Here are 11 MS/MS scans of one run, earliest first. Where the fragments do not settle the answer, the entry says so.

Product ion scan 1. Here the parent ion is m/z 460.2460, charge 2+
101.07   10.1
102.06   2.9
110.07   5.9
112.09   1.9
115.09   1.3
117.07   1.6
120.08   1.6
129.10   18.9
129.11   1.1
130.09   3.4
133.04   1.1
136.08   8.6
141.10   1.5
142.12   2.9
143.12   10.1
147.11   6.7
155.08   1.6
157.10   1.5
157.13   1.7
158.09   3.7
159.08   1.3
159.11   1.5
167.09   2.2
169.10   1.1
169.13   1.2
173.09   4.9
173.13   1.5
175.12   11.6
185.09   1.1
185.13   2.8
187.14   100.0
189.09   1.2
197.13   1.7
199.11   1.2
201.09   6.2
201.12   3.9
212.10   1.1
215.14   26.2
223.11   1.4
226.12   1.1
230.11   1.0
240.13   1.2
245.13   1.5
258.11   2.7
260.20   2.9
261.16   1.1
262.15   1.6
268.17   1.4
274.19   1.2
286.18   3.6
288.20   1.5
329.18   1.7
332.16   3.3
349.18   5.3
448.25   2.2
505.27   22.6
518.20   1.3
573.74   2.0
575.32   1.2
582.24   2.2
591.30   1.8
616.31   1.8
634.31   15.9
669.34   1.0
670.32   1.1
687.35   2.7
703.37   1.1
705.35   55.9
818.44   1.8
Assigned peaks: 102.06 is imm. E, 112.09 is imm. R-NH3, 129.10 is internal GV-CO, 129.11 is imm. R, 157.10 is internal GV, 157.13 is internal LA-CO, 158.09 is y1-NH3, 173.09 is internal AE-CO, 175.12 is y1, 185.13 is internal LA, 187.14 is a2, 197.13 is b2-H2O, 201.09 is internal AE, 215.14 is b2, 245.13 is y2-NH3, 258.11 is internal AEG, 262.15 is y2, 268.17 is b3-H2O, 286.18 is b3, 332.16 is y3-NH3, 349.18 is y3, 448.25 is y4, 505.27 is y5, 616.31 is y6-H2O, 634.31 is y6, 687.35 is y7-H2O, 705.35 is y7, 818.44 is y8
Leading candidate: TLAEGVSSR [75%] or none of these [25%]
Observed mass: 918.477 Da

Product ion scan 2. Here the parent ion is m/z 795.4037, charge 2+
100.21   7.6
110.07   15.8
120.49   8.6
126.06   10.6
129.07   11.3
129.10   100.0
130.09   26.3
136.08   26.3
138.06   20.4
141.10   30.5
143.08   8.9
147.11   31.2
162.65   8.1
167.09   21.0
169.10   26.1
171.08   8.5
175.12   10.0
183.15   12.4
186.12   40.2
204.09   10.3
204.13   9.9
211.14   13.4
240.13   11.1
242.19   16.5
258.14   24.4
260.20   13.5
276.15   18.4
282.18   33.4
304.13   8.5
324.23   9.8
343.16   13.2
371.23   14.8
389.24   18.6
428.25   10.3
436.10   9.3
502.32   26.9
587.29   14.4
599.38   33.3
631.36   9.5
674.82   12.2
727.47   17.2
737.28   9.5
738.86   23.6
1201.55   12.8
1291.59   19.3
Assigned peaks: 129.10 is y1-H2O, 130.09 is y1-NH3, 147.11 is y1, 258.14 is y2-H2O, 276.15 is y2, 282.18 is b2-NH3, 324.23 is internal PLL, 371.23 is y3-H2O, 389.24 is y3, 428.25 is b3, 436.10 is internal C[Carbamidomethyl]C[Carbamidomethyl]D, 502.32 is y4, 599.38 is y5, 727.47 is y6, 1201.55 is b9, 1291.59 is y10
Leading candidate: [Carbamidomethyl]-LKEC[Carbamidomethyl]C[Carbamidomethyl]DKPLLEK [40%] or LKE[Carbamidomethyl]C[Carbamidomethyl]C[Carbamidomethyl]DKPLLEK [20%] or LK[Carbamidomethyl]EC[Carbamidomethyl]C[Carbamidomethyl]DKPLLEK [10%] or none of these [30%]
Observed mass: 1588.793 Da

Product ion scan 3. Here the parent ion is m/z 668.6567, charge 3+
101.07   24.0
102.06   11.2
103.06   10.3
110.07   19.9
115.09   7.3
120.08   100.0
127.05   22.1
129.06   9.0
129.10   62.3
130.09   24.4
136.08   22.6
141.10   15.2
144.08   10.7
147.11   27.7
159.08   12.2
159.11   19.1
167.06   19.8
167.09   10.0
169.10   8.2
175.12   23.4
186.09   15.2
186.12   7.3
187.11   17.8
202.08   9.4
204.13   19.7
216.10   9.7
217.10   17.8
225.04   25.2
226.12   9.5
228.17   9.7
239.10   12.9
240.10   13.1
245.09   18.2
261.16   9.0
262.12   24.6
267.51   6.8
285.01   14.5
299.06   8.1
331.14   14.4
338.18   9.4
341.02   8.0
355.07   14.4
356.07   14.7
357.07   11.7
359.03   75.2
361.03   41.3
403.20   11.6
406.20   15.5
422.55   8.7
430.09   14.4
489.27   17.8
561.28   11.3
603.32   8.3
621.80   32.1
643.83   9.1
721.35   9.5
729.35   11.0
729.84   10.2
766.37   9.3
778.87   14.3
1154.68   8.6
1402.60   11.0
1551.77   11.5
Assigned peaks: 101.07 is imm. Q, 110.07 is imm. H, 120.08 is imm. F, 129.10 is y1-H2O, 130.09 is y1-NH3, 136.08 is imm. Y, 147.11 is y1, 186.12 is y2-H2O, 187.11 is y2-NH3, 204.13 is y2, 245.09 is b2-NH3, 262.12 is b2, 331.14 is b3-H2O, 489.27 is y5, 603.32 is y6, 621.80 is y11 2+, 729.35 is y13 2+, 766.37 is y7, 778.87 is y14 2+
Leading candidate: FNSVVTNPQGH[Carbamidomethyl]YNPSTGK [70%] or none of these [30%]
Observed mass: 2002.948 Da

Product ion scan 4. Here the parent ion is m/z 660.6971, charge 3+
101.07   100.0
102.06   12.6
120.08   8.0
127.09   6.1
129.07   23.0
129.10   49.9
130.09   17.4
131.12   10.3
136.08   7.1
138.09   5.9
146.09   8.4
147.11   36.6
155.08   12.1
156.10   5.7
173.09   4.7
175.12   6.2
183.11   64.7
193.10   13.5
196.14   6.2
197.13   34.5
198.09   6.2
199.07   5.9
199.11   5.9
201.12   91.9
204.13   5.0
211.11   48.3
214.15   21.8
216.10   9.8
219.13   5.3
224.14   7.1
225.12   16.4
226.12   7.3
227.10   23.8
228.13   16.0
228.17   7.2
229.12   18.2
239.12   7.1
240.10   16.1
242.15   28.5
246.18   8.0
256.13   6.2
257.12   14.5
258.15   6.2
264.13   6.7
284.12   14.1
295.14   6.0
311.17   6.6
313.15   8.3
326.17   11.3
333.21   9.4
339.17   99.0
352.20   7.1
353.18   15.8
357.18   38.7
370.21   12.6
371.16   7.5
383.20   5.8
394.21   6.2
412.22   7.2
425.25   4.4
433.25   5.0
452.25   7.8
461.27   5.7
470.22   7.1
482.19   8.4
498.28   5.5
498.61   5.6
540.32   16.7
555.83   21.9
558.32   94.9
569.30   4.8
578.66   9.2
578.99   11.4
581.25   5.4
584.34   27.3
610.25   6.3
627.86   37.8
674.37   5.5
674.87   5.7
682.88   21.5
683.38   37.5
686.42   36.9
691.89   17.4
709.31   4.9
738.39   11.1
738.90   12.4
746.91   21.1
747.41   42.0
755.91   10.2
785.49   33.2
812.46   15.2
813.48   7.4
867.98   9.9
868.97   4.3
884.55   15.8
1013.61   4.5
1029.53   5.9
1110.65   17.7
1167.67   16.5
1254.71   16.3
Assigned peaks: 101.07 is imm. Q, 102.06 is a1, 127.09 is internal GP-CO, 129.07 is internal GA, 129.10 is y1-H2O, 130.09 is y1-NH3, 147.11 is y1, 155.08 is internal GP, 198.09 is internal QS-H2O, 199.11 is internal PE-CO, 201.12 is a2, 211.11 is b2-H2O, 214.15 is internal QL-CO, 216.10 is internal QS, 226.12 is internal PGA, 227.10 is internal PE, 228.13 is internal VQ, 228.17 is y2-H2O, 229.12 is b2, 242.15 is internal QL, 246.18 is y2, 257.12 is internal QQ, 258.15 is internal ASV, 284.12 is internal GPE, 313.15 is internal PGAS, 326.17 is internal PEV, 333.21 is y3, 339.17 is b3-H2O, 357.18 is b3, 370.21 is internal QLQ, 371.16 is internal SGPE, 412.22 is internal PGASV, 452.25 is b4-H2O, 461.27 is y5, 540.32 is y6-H2O, 555.83 is y11 2+, 558.32 is y6, 584.34 is y12 2+, 627.86 is y13 2+, 682.88 is y14-H2O 2+, 683.38 is y14-NH3 2+, 686.42 is y7, 691.89 is y14 2+, 746.91 is y15-H2O 2+, 747.41 is y15-NH3 2+, 755.91 is y15 2+, 785.49 is y8, 812.46 is y16 2+, 867.98 is y17-NH3 2+, 884.55 is y9, 1013.61 is y10, 1110.65 is y11, 1167.67 is y12, 1254.71 is y13
Leading candidate: EVQLQQSGPEVVKPGASVK [75%] or none of these [25%]
Observed mass: 1979.069 Da

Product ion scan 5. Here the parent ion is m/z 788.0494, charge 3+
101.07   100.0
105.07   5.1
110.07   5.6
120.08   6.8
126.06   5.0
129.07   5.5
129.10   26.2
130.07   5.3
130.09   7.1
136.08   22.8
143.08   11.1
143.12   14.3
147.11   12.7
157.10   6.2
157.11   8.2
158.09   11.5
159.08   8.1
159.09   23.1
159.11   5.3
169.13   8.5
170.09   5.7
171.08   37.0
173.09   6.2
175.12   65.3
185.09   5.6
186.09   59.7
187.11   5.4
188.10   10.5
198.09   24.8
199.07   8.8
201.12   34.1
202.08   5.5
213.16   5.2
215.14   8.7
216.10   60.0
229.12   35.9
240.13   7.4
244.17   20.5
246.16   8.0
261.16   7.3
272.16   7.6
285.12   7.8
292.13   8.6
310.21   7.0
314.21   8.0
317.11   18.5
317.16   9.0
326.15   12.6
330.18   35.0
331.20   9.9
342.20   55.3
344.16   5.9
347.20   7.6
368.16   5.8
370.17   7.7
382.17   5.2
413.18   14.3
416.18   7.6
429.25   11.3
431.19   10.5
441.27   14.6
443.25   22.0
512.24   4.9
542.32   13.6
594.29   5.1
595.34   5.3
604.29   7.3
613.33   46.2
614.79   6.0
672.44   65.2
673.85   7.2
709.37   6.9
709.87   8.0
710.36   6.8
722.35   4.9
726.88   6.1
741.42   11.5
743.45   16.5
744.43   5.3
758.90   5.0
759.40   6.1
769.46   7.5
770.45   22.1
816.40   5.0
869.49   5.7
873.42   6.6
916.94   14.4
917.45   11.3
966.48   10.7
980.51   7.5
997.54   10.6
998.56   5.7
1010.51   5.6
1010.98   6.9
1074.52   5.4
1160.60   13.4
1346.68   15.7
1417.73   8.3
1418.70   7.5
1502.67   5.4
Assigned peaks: 101.07 is a1, 129.07 is b1, 129.10 is y1-H2O, 130.09 is y1-NH3, 136.08 is imm. Y, 147.11 is y1, 157.10 is y3-H2O 2+, 159.09 is imm. W, 188.10 is a2, 198.09 is b2-H2O, 216.10 is b2, 244.17 is y2, 317.11 is internal SND, 326.15 is b3-H2O, 331.20 is y3, 344.16 is b3, 370.17 is internal PGQS, 413.18 is b4-H2O, 416.18 is internal VSND, 431.19 is b4, 512.24 is b5-H2O, 613.33 is y6, 673.85 is y11 2+, 741.42 is y7, 758.90 is y13 2+, 759.40 is y13 2+ isotope, 869.49 is y8, 916.94 is y16 2+, 966.48 is y17 2+, 980.51 is y9-NH3, 997.54 is y9, 1160.60 is y10, 1346.68 is y11, 1417.73 is y12
Leading candidate: [Carbamidomethyl]-ASQSVSNDVAWYQQKPGQSPK [85%] or none of these [15%]
Mass error: -3.6 ppm
Cleavages seen: 16 of 20
Observed mass: 2361.126 Da
Order taken from the database: S6-D8, P16-Q18

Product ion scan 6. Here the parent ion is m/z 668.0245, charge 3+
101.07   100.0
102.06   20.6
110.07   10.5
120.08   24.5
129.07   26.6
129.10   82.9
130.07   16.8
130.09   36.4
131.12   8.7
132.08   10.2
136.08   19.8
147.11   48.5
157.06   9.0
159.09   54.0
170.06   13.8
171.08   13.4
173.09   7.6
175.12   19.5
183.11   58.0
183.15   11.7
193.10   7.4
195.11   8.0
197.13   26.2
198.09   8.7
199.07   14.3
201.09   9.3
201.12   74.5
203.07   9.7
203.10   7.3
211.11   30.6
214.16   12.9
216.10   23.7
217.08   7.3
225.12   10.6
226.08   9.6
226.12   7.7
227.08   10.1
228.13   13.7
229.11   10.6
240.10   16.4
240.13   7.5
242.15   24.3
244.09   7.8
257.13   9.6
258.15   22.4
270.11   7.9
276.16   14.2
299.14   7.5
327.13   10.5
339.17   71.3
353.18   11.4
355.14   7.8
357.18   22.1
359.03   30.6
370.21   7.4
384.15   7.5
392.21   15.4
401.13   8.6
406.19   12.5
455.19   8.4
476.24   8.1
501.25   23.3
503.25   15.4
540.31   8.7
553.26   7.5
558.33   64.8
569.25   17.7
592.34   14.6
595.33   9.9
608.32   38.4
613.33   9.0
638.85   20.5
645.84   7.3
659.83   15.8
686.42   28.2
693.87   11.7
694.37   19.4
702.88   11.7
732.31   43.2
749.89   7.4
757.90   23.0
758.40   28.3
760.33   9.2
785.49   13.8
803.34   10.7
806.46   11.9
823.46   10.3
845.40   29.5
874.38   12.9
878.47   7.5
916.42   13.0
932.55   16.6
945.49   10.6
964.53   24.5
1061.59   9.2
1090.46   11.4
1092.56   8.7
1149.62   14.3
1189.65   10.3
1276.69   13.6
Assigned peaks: 101.07 is imm. Q, 102.06 is a1, 120.08 is imm. F, 129.10 is y1-H2O, 130.09 is y1-NH3, 147.11 is y1, 198.09 is internal SGA-H2O, 201.12 is a2, 211.11 is b2-H2O, 216.10 is internal SGA, 226.12 is internal PGA, 229.11 is b2, 240.13 is internal ASV-H2O, 258.15 is internal ASV, 339.17 is b3-H2O, 357.18 is b3, 370.21 is internal QLQ, 540.31 is y6-H2O, 558.33 is y6, 595.33 is y12 2+, 638.85 is y13 2+, 686.42 is y7, 693.87 is y14-H2O 2+, 694.37 is y14-NH3 2+, 702.88 is y14 2+, 757.90 is y15-H2O 2+, 758.40 is y15-NH3 2+, 785.49 is y8, 823.46 is y16 2+, 878.47 is y17-H2O 2+, 932.55 is y9, 1061.59 is y10, 1189.65 is y12, 1276.69 is y13
Leading candidate: EVQLQQSGAEFVKPGASVK [75%] or none of these [25%]
Observed mass: 2001.052 Da

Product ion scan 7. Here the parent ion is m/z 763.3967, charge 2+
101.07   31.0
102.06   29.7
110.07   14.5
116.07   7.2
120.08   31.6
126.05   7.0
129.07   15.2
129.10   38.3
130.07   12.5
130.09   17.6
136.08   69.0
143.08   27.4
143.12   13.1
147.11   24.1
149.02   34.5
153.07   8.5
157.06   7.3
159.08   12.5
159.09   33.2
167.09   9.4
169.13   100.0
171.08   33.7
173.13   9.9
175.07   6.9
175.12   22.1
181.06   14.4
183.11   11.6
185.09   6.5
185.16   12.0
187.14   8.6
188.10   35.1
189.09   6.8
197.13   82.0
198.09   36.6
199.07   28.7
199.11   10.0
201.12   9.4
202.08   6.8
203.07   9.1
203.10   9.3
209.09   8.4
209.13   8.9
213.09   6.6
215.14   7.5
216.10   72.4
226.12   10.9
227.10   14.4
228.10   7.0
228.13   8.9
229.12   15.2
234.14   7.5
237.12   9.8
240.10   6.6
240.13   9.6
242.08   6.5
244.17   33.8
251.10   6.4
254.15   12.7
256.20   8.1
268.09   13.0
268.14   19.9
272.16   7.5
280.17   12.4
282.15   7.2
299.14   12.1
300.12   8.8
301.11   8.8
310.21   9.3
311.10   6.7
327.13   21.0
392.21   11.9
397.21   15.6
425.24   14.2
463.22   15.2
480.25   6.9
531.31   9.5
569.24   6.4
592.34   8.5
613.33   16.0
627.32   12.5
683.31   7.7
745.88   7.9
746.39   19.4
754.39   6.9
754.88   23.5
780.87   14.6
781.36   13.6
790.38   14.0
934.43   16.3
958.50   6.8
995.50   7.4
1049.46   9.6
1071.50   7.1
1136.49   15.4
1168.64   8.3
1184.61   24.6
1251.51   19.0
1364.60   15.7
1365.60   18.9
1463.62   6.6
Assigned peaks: 101.07 is imm. Q, 102.06 is imm. E, 159.09 is imm. W, 175.12 is y1, 531.31 is y4, 754.39 is precursor-H2O 2+, 754.88 is precursor-NH3 2+, 1184.61 is y10
Leading candidate: [Carbamidomethyl]-QRPEQGLEWIGR [30%] or QRPE[Carbamidomethyl]QGLEWIGR [5%] or none of these [65%]
Observed mass: 1524.779 Da

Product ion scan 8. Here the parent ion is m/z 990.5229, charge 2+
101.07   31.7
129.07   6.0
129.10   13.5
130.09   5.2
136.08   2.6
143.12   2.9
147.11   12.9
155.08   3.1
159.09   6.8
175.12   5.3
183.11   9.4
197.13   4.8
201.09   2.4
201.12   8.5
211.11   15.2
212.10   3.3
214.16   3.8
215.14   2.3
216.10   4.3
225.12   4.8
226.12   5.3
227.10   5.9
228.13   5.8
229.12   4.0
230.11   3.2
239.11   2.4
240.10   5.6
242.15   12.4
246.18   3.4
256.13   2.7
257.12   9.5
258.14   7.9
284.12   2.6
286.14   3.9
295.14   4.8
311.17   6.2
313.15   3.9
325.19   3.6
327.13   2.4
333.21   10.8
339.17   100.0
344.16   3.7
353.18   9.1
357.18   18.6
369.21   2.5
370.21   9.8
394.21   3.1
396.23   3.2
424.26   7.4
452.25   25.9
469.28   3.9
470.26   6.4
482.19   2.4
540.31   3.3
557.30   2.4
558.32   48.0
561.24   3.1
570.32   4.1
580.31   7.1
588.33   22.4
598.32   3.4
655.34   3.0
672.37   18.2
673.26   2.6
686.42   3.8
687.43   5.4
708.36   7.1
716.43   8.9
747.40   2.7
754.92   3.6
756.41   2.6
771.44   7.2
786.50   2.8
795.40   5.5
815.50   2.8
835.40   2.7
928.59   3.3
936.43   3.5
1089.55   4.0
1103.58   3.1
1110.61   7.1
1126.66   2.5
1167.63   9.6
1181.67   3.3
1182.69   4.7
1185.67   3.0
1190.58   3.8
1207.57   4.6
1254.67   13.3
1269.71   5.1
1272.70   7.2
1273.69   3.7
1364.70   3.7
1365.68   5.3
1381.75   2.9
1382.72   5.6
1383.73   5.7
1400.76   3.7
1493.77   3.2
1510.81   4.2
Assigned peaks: 101.07 is imm. Q, 129.07 is internal GA, 129.10 is y1-H2O, 130.09 is y1-NH3, 147.11 is y1, 155.08 is internal GP, 201.12 is a2, 211.11 is b2-H2O, 212.10 is internal NP, 214.16 is internal QL-CO, 216.10 is internal QS, 226.12 is internal PGA, 227.10 is internal PE, 228.13 is internal VQ, 229.12 is b2, 242.15 is internal QL, 246.18 is y2, 257.12 is internal QQ, 258.14 is internal ASV, 284.12 is internal GPE, 311.17 is internal VNP, 313.15 is internal PGAS, 333.21 is y3, 339.17 is b3-H2O, 344.16 is internal QQS, 357.18 is b3, 370.21 is internal QLQ, 424.26 is internal LVNP, 452.25 is b4-H2O, 469.28 is internal VQLQ, 470.26 is b4, 540.31 is y6-H2O, 558.32 is y6, 570.32 is a5, 580.31 is b5-H2O, 598.32 is b5, 655.34 is y7-NH3, 672.37 is y7, 708.36 is b6-H2O, 771.44 is y8, 795.40 is b7-H2O, 1110.61 is y11, 1167.63 is y12, 1254.67 is y13, 1364.70 is y14-H2O, 1382.72 is y14, 1493.77 is y15-NH3
Leading candidate: EVQLQQSGPELVNPGASVK [75%] or none of these [25%]
Observed mass: 1979.031 Da

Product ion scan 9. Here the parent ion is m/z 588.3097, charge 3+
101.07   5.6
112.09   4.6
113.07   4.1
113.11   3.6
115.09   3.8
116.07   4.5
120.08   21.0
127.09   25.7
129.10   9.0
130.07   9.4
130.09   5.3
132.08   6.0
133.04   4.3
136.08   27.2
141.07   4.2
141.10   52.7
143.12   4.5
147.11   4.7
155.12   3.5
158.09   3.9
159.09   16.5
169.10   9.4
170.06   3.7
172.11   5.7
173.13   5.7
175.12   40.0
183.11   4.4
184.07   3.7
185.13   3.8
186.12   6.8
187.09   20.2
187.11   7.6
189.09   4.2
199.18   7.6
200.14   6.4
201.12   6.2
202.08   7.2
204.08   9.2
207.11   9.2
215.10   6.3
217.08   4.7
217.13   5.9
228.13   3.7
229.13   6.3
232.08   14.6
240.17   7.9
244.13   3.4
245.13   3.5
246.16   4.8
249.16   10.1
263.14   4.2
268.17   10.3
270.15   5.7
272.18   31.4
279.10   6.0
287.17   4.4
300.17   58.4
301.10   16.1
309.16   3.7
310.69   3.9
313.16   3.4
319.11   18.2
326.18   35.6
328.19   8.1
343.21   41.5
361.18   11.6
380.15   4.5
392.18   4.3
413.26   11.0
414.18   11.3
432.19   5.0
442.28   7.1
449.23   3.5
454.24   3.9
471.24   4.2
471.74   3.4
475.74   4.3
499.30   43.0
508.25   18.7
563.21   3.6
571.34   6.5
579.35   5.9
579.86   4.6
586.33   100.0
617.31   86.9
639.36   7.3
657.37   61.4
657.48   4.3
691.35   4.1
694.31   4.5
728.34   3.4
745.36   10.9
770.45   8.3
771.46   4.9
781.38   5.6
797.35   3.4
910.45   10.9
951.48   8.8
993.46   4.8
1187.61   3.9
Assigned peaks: 112.09 is imm. R-NH3, 136.08 is imm. Y, 141.10 is internal PA-CO, 158.09 is y1-NH3, 159.09 is imm. W, 169.10 is internal PA, 172.11 is y3 2+, 175.12 is y1, 184.07 is internal SN-H2O, 185.13 is internal LA, 189.09 is internal TS, 200.14 is internal NL-CO, 202.08 is internal SN, 217.08 is internal S[Formyl]T, 228.13 is internal NL, 229.13 is y2-NH3, 244.13 is internal SGV, 246.16 is y2, 268.17 is internal VPA, 272.18 is a2, 279.10 is internal YS[Formyl], 300.17 is b2, 326.18 is y3-NH3, 343.21 is y3, 380.15 is internal YS[Formyl]T, 392.18 is internal IYS[Formyl], 413.26 is b3, 442.28 is y4, 499.30 is y5, 586.33 is y6, 639.36 is y7-H2O, 657.37 is y7, 691.35 is b5, 770.45 is y8, 993.46 is b8, 1187.61 is y12
Leading candidate: LWIYS[Formyl]TSNLASGVPAR [75%] or LWIYSTS[Formyl]NLASGVPAR [10%] or LWIYST[Formyl]SNLASGVPAR [5%]
Observed mass: 1761.907 Da

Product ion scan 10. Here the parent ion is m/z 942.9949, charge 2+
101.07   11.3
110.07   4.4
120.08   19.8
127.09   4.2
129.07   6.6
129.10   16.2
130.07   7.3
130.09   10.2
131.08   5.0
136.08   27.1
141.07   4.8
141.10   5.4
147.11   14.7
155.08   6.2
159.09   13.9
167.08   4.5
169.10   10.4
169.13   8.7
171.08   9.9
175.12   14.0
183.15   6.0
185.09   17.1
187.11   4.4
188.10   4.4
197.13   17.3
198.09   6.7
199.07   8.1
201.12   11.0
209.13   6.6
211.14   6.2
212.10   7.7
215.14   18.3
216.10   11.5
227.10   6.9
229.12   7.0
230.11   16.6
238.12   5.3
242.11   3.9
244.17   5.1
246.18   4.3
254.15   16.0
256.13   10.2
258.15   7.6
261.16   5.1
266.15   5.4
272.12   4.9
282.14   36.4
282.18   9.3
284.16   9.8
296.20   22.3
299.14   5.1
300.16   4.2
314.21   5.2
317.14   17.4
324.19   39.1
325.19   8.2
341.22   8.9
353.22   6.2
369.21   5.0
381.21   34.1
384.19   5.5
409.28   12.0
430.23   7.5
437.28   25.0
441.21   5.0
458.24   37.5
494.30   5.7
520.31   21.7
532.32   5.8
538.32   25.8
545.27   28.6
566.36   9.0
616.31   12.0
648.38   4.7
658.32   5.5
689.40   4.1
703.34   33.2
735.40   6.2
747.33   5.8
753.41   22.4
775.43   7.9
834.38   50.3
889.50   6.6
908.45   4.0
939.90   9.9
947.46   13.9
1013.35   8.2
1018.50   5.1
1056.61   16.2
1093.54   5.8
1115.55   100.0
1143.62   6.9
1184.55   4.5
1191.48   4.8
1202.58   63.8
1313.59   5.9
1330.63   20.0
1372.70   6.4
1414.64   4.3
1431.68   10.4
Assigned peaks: 101.07 is a1, 127.09 is internal PG-CO, 129.10 is y1-H2O, 130.09 is y1-NH3, 141.10 is internal PA-CO, 147.11 is y1, 155.08 is internal PG, 167.08 is internal SP-H2O, 169.10 is internal PA, 185.09 is internal SP, 188.10 is internal QS-CO, 197.13 is internal LT-H2O, 198.09 is internal QS-H2O, 212.10 is internal TQ-H2O, 215.14 is internal LT, 216.10 is internal QS, 230.11 is internal TQ, 238.12 is internal SPA-H2O, 256.13 is internal SPA, 258.15 is y2-H2O, 282.18 is internal PAI, 296.20 is internal VLT-H2O, 314.21 is internal VLT, 324.19 is b3-NH3, 341.22 is b3, 369.21 is internal SPAI, 384.19 is internal QSPA, 430.23 is y4, 437.28 is b4-NH3, 538.32 is b5-NH3, 545.27 is y5, 616.31 is y6, 703.34 is y7, 753.41 is b7-NH3, 834.38 is y8, 947.46 is y9, 1018.50 is y10, 1115.55 is y11, 1184.55 is y12-H2O, 1202.58 is y12, 1313.59 is y13-NH3, 1330.63 is y13, 1414.64 is y14-NH3, 1431.68 is y14
Leading candidate: QIVLTQSPAIMSAS[Formyl]PGEK [60%] or QIVLTQSPALMSAS[Formyl]PGEK [25%]
Observed mass: 1883.975 Da

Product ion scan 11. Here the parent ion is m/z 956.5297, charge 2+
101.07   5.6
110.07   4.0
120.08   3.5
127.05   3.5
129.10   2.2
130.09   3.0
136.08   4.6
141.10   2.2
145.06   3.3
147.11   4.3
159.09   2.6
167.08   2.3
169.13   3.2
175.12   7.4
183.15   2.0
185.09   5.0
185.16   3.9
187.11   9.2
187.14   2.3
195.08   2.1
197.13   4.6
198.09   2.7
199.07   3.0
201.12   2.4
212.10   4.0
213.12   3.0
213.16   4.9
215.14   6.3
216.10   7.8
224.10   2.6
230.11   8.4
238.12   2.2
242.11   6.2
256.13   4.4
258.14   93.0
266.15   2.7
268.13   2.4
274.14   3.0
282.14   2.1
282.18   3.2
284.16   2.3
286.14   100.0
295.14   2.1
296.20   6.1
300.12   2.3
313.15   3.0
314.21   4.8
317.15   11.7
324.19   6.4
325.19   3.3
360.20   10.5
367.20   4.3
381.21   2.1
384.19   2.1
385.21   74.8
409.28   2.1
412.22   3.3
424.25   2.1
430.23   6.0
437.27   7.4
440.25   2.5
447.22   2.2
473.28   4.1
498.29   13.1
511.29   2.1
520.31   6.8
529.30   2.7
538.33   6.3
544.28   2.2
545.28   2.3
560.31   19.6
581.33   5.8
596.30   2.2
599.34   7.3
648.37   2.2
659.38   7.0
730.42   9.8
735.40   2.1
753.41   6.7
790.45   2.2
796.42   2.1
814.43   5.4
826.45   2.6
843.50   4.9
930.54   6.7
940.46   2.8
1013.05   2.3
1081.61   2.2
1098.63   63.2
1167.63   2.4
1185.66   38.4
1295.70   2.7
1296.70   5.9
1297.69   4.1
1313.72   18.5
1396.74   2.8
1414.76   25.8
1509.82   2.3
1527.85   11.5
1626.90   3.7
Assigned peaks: 101.07 is imm. Q, 145.06 is a1, 167.08 is internal SP-H2O, 175.12 is y1, 185.09 is internal SP, 185.16 is internal IV-CO, 187.11 is internal VS, 187.14 is internal LT-CO, 197.13 is internal LT-H2O, 198.09 is internal QS-H2O, 201.12 is internal SL, 212.10 is internal TQ-H2O, 213.16 is internal IV, 215.14 is internal LT, 216.10 is internal QS, 230.11 is internal TQ, 238.12 is internal SPA-H2O, 256.13 is internal SPA, 258.14 is a2, 268.13 is b2-H2O, 286.14 is b2, 295.14 is internal QSP-H2O, 296.20 is internal VLT-H2O, 313.15 is internal QSP, 314.21 is internal VLT, 317.15 is internal TQS, 360.20 is y3, 367.20 is b3-H2O, 384.19 is internal QSPA, 385.21 is b3, 430.23 is internal LTQS, 440.25 is internal PASLA, 473.28 is y4, 498.29 is b4, 560.31 is y5, 581.33 is b5-H2O, 599.34 is b5, 659.38 is y6, 730.42 is y7, 796.42 is b7-H2O, 814.43 is b7, 843.50 is y8, 930.54 is y9, 1081.61 is y11-NH3, 1098.63 is y11, 1185.66 is y12, 1295.70 is y13-H2O, 1313.72 is y13, 1414.76 is y14, 1509.82 is y15-H2O, 1527.85 is y15, 1626.90 is y16
Leading candidate: [Carbamidomethyl]-DIVLTQSPASLAVSLGQR [55%] or D[Carbamidomethyl]IVLTQSPASLAVSLGQR [15%] or none of these [30%]
Observed mass: 1911.045 Da

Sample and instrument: Proteolysis: trypsin. Peptides were fragmented with HCD and the spectra were recorded on Q Exactive HF.